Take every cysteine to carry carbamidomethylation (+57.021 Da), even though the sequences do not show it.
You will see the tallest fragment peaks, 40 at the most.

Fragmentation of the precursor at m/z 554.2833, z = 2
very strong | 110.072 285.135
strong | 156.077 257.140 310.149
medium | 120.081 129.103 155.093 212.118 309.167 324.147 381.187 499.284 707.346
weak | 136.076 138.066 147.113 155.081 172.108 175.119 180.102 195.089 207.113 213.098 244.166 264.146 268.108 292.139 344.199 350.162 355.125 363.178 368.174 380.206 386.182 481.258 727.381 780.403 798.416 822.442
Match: HFTILDAPGH
Est. probability: 0.99
Lower-ranked matches: -
Modified residues: none
Molecular formula: C51H74N14O14
Mass error: +1.0 ppm
Bond coverage: 6 of 9
Neutral mass: 1106.552 Da
Peak labels: 156.077 is y1+ +H; 213.098 is y2+ +G; 310.149 is y3+ +P; 381.187 is y4+ +A; 285.135 is b2+ +HF; 386.182 is b3+ +T; 727.381 is b6+ +ILD; 798.416 is b7+ +A; 138.066 is y1-H2O+; 195.089 is y2-H2O+; 292.139 is y3-H2O+; 363.178 is y4-H2O+; 368.174 is b3-H2O+; 481.258 is b4-H2O+; 780.403 is b7-H2O+; 257.140 is a2+; 155.081 is internal PG; 110.072 is imm. H; 120.081 is imm. F

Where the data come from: This one is from Homo sapiens. How were the ions fragmented? By HCD.